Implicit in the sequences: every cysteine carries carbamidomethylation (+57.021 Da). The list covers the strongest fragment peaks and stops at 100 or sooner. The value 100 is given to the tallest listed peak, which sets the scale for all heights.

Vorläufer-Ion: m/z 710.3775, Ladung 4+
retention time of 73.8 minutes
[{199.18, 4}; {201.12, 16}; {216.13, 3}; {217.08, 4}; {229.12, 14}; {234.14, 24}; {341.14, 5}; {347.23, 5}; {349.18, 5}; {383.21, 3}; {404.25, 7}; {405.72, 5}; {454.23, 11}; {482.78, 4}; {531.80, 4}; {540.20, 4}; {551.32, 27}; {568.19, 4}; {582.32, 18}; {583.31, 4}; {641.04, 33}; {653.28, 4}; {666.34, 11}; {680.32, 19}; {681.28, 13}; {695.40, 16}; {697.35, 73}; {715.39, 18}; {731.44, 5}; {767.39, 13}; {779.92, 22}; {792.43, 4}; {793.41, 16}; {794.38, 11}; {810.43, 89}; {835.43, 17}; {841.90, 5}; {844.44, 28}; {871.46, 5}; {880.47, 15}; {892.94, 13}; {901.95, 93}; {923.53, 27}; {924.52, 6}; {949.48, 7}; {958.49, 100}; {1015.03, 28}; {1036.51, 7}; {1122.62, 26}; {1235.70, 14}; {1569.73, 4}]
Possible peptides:
1) DLKPENILLDEEGHIK(+114.04)LTDFGLSK (prob. 70%)
2) DLKPENILLDEEGHIK(+114.04)ITDFGLSK (prob. 30%)
Mass alone cannot separate the I and L versions.
Explained peaks for the leading candidate: a2 at 201.12, y2-H2O at 216.13, internal TD at 217.08, b2 at 229.12, y2 at 234.14, internal PEN at 341.14, y3 at 347.23, b6++ at 349.18, y4 at 404.25, b7++ at 405.72, internal PENI at 454.23, y5 at 551.32, b5 at 583.31, y6 at 666.34, b6-NH3 at 680.32, b6 at 697.35, y12++ at 715.39, y7 at 767.39, y13++ at 779.92, b7-H2O at 792.43, b7-NH3 at 793.41, b7 at 810.43, y14-H2O++ at 835.43, y14++ at 844.44, y8 at 880.47, y15-H2O++ at 892.94, y15++ at 901.95, y16-H2O++ at 949.48, y16++ at 958.49, y17++ at 1015.03, y9 at 1122.62, y10 at 1235.70

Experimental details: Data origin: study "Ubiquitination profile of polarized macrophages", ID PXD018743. Origin (species): Mus musculus. Sample details: material: macrophages; treatment: vehicle (PBS); extract: K-ε-GG ubiquitin remnant peptide enrichment. Digest: trypsin. Acquisition details: instrument Q Exactive, fragmentation HCD.